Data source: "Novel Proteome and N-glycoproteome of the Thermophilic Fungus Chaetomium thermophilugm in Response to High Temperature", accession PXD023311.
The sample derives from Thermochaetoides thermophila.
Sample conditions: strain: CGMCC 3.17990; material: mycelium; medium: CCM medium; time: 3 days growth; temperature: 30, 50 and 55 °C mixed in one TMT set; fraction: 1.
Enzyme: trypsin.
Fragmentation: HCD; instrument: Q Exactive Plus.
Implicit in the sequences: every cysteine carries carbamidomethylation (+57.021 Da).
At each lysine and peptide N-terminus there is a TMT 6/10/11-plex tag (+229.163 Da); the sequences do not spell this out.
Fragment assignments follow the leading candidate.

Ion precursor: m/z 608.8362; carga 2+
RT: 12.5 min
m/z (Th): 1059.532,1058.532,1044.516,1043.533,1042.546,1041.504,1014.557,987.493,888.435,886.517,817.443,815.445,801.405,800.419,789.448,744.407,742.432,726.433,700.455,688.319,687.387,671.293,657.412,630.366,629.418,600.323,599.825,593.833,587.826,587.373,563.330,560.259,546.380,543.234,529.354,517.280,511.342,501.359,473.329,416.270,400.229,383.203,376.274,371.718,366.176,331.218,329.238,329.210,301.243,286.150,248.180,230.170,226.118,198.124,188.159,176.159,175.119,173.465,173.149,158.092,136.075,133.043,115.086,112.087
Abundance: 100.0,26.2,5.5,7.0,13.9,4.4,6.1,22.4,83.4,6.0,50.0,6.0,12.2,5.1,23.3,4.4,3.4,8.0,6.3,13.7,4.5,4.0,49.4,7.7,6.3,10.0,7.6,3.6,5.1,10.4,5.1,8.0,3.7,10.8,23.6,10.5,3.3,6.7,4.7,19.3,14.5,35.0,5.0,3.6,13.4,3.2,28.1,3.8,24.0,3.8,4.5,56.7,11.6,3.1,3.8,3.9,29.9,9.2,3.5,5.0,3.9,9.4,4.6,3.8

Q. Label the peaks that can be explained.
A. 112.087 is immonium R-NH3 | 133.043 is immonium C(cam) | 158.092 is y1-NH3 | 175.119 is y1 | 198.124 is internal-PQ-CO | 226.118 is internal-PQ | 230.170 is cleaved tag | 286.150 is y2-NH3 | 301.243 is a1 | 329.238 is b1 | 383.203 is y3-NH3 | 400.229 is y3 | 416.270 is b2 | 501.359 is a3 | 511.342 is b3-H2O | 529.354 is b3 | 543.234 is y4-NH3 | 560.259 is y4 | 599.825 is precursor-H2O(2+) | 600.323 is precursor-NH3(2+) | 629.418 is a4 | 657.412 is b4 | 671.293 is y5-NH3 | 688.319 is y5 | 789.448 is a5 | 800.419 is b5-NH3 | 801.405 is y6 | 817.443 is b5 | 888.435 is y7 | 1014.557 is a7 | 1042.546 is b7

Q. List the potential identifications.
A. VSIQCPQR 99%
Likely interfering peptide: TGEIGGPK, 2+, precursor 608.87. Ions: 376.274 is y1 | 473.329 is y2 | 517.280 is b3 | 587.373 is y4 | 630.366 is b4 | 687.387 is b5 | 700.455 is y5 | 744.407 is b6 | 886.517 is y7